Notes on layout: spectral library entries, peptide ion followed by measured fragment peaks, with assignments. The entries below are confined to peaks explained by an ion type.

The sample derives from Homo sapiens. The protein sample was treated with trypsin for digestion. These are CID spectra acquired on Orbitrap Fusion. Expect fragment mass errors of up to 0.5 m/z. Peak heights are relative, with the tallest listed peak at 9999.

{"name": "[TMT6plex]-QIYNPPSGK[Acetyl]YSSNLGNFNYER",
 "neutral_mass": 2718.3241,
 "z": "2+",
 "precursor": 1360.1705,
 "peaks": [[634.4, 1935, "b3"], [731.4, 865, "b4-17"], [748.2, 9418, "b4"], [749.3, 1091, "b4+i"], [845.6, 804, "b5"], [899.4, 1194, "y7"], [986.6, 1799, "y17^2"], [1012.5, 979, "y8 or b7-17"], [1213.9, 828, "y10"], [1256.5, 1802, "b9"], [1257.5, 685, "b9+i"], [1420.0, 877, "b10"], [1708.1, 718, "b13"], [1777.9, 717, "y15"], [1875.0, 3354, "y16"], [1971.9, 9999, "y17"], [1972.8, 3486, "y17+i"]]}
Estimated confidence: 99%